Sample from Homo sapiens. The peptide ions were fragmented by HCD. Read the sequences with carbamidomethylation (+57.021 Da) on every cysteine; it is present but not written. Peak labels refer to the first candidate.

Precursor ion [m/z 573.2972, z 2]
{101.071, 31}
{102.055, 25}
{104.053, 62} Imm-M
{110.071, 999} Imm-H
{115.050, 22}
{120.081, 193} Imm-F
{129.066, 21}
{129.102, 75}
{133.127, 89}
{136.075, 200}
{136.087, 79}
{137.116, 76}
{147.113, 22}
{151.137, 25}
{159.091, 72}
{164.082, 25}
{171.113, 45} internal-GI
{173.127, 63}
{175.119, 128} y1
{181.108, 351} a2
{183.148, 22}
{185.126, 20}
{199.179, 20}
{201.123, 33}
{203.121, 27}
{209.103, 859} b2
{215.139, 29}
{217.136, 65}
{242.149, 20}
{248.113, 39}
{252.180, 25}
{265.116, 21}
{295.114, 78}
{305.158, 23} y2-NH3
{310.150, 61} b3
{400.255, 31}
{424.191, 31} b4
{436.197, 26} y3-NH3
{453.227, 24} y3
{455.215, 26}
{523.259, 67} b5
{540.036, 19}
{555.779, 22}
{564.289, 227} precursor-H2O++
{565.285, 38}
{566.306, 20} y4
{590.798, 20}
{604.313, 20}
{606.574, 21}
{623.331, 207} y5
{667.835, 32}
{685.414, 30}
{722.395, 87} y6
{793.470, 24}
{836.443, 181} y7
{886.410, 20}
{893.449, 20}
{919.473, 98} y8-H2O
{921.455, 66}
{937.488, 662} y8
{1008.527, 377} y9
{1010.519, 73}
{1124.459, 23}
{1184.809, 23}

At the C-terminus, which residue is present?
Residue: arginine (R).

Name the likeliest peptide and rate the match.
{"HATNVGIMFR": "99%"}

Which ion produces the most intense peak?
m/z 110.071: Imm-H, the immonium ion of histidine.